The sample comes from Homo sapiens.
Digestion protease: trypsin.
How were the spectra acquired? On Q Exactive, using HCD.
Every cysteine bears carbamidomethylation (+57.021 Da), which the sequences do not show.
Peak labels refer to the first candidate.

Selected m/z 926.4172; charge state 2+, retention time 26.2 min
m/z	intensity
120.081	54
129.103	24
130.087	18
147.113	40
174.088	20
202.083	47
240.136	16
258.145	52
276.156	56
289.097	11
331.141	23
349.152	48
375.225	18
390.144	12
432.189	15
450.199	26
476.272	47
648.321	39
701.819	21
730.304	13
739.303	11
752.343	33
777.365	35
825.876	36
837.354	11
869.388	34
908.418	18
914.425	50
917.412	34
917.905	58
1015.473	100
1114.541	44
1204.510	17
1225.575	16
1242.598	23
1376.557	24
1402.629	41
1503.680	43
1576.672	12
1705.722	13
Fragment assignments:
m/z 147.113: y1 +K
m/z 276.156: y2 +E
m/z 375.225: y3 +V
m/z 476.272: y4 +T
m/z 648.321: y6 +GD
m/z 777.365: y7 +E
m/z 914.425: y8 +H
m/z 1015.473: y9 +T
m/z 1114.541: y10 +V
m/z 1242.598: y11 +Q
m/z 1402.629: y12 +C
m/z 701.819: y12^2
m/z 1503.680: y13 +T
m/z 752.343: y13^2
m/z 825.876: y14^2 +F
m/z 869.388: y15^2 +S
m/z 202.083: b2 +NS
m/z 349.152: b3 +F
m/z 450.199: b4 +T
m/z 837.354: b7 +CQV
m/z 1204.510: b10 +THE
m/z 1376.557: b12 +GD
m/z 739.303: b13^2 +T
m/z 1576.672: b14 +V
m/z 1705.722: b15 +E
m/z 129.103: y1-H2O
m/z 130.087: y1-NH3
m/z 258.145: y2-H2O
m/z 1225.575: y11-NH3
m/z 331.141: b3-H2O
m/z 432.189: b4-H2O
m/z 730.304: b13-H2O^2
m/z 174.088: a2
m/z 917.412: p-H2O^2
m/z 917.905: p-NH3^2
m/z 289.097: int CQ
m/z 390.144: int TCQ
m/z 120.081: immonium F
Peptide matches:
* NSFTCQVTHEGDTVEK, secure, 99%
Modifications: only the fixed ones
Elemental formula: C76H118N22O30S
Precursor error: +5.0 ppm
Intensity explained: 97%
Bond coverage: 14 of 15
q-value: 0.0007
Observed mass: 1850.820 Da